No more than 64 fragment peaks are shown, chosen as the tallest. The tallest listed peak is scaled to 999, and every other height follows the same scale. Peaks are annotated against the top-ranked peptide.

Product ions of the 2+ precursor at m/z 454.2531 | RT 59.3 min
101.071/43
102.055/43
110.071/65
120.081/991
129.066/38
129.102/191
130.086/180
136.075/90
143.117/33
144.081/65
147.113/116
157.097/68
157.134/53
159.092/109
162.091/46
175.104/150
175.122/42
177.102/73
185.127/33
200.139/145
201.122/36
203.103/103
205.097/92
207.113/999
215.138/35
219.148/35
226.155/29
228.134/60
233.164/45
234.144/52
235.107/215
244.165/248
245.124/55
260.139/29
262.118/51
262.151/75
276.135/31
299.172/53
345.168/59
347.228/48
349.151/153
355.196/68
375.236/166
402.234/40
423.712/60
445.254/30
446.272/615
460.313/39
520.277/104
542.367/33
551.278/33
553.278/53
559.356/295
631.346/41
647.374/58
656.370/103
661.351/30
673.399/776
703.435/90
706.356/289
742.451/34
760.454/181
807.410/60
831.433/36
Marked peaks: 262.15 [y2] | 375.24 [y3] | 446.27 [y4] | 559.36 [y5] | 673.40 [y6] | 235.11 [b2] | 349.15 [b3] | 245.12 [y2-NH3] | 656.37 [y6-NH3] | 207.11 [a2] | 157.13 [int IA-CO] | 185.13 [int IA] | 200.14 [int NI-CO] | 201.12 [int IS] | 228.13 [int NI] | 262.12 [int FN] | 299.17 [int NIA] | 120.08 [imm F]
Best hit: SFNIAISR (99%)
PTMs: none | Elemental formula: C40H66N12O12 | Precursor mass error: -0.7 ppm | Bonds covered: 5 of 7 | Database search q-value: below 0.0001 | Precursor neutral mass: 906.492 Da | Order not shown by the fragments: S1-F2, S7-R8

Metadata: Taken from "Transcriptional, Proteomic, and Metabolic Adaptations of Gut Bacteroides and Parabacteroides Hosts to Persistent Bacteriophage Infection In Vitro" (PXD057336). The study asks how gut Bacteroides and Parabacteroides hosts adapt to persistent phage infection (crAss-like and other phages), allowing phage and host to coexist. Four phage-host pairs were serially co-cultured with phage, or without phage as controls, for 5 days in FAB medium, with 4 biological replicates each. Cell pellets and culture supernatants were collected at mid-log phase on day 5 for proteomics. Digestion of the proteins employed trypsin. Acquisition: HCD on Orbitrap Exploris 480.